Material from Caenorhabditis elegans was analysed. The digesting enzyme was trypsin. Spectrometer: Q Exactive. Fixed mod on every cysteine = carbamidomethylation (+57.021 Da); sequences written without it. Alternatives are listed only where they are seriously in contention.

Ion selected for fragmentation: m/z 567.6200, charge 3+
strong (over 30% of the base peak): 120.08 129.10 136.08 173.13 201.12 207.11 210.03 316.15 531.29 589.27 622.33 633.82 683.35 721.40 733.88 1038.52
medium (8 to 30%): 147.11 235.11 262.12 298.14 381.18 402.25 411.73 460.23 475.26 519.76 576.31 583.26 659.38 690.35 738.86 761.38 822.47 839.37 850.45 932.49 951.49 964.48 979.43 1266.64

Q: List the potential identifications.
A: {"AYTVDLSEYKEINR": 0.99}

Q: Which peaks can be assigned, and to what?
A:
m/z 402.25: y3
m/z 531.29: y4
m/z 659.38: y5
m/z 411.73: y6^2+
m/z 951.49: y7
m/z 1038.52: y8
m/z 519.76: y8^2+
m/z 576.31: y9^2+
m/z 1266.64: y10
m/z 633.82: y10^2+
m/z 683.35: y11^2+
m/z 733.88: y12^2+
m/z 235.11: b2
m/z 207.11: a2
m/z 173.13: int TV-28
m/z 201.12: int TV
m/z 298.14: int TVD-18
m/z 316.15: int TVD
m/z 136.08: Imm-Y

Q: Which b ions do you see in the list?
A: b2.

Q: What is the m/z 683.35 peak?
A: The signal at m/z 683.35 corresponds to y11^2+, namely the last 11 residues (VDLSEYKEINR), charge 2+.